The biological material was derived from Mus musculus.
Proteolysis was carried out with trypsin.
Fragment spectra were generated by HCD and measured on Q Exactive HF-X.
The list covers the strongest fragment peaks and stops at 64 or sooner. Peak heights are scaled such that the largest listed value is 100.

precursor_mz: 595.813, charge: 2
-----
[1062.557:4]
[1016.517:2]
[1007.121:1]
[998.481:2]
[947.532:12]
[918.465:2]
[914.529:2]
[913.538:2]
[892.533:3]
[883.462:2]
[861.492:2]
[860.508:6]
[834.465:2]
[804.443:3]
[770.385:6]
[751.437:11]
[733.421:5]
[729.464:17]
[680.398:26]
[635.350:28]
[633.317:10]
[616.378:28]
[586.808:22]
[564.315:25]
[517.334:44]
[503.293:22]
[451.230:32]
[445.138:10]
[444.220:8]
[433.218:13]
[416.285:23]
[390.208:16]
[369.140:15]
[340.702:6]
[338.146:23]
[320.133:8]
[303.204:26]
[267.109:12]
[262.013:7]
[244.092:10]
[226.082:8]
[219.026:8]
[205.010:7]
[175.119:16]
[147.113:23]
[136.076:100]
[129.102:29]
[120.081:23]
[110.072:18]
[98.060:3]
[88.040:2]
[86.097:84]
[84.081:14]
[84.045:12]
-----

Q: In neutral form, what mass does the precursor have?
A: 1189.611 Da, which is the difference m/z − 1.00728 multiplied by 2.

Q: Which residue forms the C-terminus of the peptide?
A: Arginine (R)

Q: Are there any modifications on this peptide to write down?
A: No modifications to list.

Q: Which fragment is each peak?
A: 84.045 = imm. Q-NH3; 86.097 = imm. L/I; 88.040 = imm. D; 175.119 = y1; 226.082 = b2-H2O; 244.092 = b2; 390.208 = y3; 445.138 = b4-NH3; 503.293 = y4; 586.808 = precursor-H2O++; 616.378 = y5; 729.464 = y6; 860.508 = y7; 947.532 = y8; 1016.517 = b9; 1062.557 = y9

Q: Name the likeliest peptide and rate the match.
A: QDSMLLLSQR 0.99